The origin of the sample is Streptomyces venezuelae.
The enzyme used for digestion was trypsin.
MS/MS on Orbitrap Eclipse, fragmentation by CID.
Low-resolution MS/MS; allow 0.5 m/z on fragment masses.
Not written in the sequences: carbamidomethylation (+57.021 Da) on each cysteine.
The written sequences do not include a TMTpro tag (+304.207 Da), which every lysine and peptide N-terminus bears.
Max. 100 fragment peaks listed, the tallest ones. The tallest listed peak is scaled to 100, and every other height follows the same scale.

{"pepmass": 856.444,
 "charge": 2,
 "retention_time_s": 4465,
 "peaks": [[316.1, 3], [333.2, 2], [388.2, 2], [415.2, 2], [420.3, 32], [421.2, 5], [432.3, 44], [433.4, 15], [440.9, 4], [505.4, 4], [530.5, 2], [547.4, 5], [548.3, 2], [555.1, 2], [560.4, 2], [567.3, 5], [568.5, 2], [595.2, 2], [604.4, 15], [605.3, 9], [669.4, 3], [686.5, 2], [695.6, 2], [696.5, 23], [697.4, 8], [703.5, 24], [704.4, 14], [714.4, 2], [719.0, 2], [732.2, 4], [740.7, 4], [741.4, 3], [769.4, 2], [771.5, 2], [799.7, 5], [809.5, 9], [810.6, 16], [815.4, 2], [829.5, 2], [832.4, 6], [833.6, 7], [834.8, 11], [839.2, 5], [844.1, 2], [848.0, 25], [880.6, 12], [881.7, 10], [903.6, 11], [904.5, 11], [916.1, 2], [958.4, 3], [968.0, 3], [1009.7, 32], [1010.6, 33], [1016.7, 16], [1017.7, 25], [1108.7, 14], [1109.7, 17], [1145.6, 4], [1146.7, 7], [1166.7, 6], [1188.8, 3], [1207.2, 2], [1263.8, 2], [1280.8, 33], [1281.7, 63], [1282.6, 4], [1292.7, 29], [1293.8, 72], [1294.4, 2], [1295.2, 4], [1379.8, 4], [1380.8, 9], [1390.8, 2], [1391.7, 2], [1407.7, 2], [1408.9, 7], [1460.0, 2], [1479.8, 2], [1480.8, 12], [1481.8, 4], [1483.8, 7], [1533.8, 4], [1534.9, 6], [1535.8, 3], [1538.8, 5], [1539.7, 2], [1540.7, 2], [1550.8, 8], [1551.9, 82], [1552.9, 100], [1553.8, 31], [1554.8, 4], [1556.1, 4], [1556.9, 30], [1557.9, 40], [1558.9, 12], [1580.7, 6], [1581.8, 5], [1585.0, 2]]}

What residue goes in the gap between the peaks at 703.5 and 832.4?
Gap: 128.9 | Match: glutamate (E) | Residue mass: 129.0

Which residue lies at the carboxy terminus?
The residue is arginine (R).

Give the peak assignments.
333.2 -> y(3) +TGR; 432.3 -> y(4) +V; 547.4 -> y(5) +D; 604.4 -> y(6) +G; 703.5 -> y(7) +V; 832.4 -> y(8) +E; 903.6 -> y(9) +A; 1016.7 -> y(10) +L; 1145.6 -> y(11) +E; 1292.7 -> y(12) +F; 420.3 -> b(1) +D; 567.3 -> b(2) +F; 696.5 -> b(3) +E; 809.5 -> b(4) +L; 880.6 -> b(5) +A; 1009.7 -> b(6) +E; 1108.7 -> b(7) +V; 1280.8 -> b(9) +GD; 1379.8 -> b(10) +V; 1480.8 -> b(11) +T; 686.5 -> y(7)-NH3; 815.4 -> y(8)-NH3; 421.2 -> b(1) 13C; 433.4 -> y(4) 13C; 548.3 -> y(5) 13C; 697.4 -> b(3) 13C; 704.4 -> y(7) 13C; 1481.8 -> b(11) 13C

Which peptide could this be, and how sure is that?
DFELAEVGDVTGR
Probability correct: 99%

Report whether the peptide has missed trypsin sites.
No missed cleavages.

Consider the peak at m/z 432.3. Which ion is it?
m/z 432.3 = y(4); the last 4 residues (VTGR), charge 1+.